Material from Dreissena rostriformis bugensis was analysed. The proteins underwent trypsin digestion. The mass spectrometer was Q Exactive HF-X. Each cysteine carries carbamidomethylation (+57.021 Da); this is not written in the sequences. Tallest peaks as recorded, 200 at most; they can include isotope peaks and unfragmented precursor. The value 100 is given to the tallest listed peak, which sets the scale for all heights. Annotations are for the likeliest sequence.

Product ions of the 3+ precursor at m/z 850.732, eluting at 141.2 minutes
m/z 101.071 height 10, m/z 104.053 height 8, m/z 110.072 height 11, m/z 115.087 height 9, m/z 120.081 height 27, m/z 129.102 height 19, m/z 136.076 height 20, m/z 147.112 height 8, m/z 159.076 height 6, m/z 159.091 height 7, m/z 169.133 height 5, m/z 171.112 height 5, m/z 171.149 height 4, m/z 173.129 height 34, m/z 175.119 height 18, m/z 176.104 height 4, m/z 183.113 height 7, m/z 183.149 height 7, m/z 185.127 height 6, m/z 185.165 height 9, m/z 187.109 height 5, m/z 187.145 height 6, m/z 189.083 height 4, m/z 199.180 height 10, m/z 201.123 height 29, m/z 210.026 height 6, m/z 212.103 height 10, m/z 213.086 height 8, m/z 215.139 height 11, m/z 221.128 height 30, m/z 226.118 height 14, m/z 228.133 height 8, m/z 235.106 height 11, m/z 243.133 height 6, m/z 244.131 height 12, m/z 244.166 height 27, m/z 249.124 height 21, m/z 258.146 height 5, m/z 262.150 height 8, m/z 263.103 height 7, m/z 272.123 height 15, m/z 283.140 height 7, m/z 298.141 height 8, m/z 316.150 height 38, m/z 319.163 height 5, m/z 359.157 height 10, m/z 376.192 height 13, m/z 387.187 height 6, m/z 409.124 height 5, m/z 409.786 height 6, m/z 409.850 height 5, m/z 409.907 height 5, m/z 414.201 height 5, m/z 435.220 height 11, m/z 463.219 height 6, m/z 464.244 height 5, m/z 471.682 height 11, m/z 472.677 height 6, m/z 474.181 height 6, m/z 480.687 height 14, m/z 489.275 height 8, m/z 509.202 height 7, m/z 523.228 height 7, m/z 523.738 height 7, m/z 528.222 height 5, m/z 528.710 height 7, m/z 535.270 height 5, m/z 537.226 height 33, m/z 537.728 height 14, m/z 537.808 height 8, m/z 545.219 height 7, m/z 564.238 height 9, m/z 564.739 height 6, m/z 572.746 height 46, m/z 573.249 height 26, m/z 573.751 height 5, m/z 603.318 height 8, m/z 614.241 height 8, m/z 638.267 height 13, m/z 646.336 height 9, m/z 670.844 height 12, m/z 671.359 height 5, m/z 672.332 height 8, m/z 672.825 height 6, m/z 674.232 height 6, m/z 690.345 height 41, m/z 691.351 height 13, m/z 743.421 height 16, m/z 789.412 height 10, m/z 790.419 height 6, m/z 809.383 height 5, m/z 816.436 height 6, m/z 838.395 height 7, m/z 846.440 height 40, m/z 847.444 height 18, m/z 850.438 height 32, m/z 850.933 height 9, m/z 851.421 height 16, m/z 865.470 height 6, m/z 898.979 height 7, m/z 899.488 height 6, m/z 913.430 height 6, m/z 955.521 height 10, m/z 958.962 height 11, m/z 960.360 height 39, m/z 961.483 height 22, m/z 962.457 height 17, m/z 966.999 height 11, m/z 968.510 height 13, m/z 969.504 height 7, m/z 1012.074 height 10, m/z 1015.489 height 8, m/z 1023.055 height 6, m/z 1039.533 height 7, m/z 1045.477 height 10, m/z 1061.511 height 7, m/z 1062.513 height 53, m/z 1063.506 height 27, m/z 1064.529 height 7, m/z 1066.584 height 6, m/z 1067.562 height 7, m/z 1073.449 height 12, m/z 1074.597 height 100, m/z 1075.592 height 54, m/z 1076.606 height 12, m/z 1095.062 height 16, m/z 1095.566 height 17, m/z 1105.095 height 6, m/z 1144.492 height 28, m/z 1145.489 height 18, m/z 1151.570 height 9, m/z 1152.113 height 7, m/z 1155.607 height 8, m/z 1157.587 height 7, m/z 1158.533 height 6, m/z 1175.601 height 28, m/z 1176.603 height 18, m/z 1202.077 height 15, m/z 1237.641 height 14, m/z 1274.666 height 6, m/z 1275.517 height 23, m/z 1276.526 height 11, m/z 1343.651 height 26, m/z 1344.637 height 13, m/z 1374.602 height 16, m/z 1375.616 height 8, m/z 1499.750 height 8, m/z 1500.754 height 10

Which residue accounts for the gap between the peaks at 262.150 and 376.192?
The peaks are 114.042 apart, matching asparagine (N) with residue mass 114.043.

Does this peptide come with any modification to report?
Yes, the peptide is modified: oxidation on M12.

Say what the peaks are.
175.119  y1 +R
262.150  y2 +S
376.192  y3 +N
489.275  y4 +I
603.318  y5 +N
690.345  y6 +S
789.412  y7 +V
846.440  y8 +G
1062.513  y10 +TD
1175.601  y11 +I
1274.666  y12 +V
672.332  y6-H2O
1045.477  y10-NH3
1157.587  y11-H2O
471.682  b9-NH3++
272.123  int(DGV)
359.157  int(DGVS)
387.187  int(ITDG)
104.053  Imm-M
691.351  y6 iso1
790.419  y7 iso1
847.444  y8 iso1
1176.603  y11 iso1

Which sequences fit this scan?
{"NGDRDDATNVAM[+15.9949]VITDGVSNINSR": 0.99}

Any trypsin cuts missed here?
1 missed, following R4.

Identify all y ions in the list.
y1, y2, y3, y4, y5, y6, y7, y8, y10, y11 and y12.

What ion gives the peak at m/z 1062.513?
What appears at m/z 1062.513 is y10, namely the last 10 residues (TDGVSNINSR), charge 1+.

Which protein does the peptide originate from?
Uncharacterized protein (DPMN_184266, A0A9D4I679, Dreissena polymorpha), residues 2198 to 2221 (shared; other genes: 1).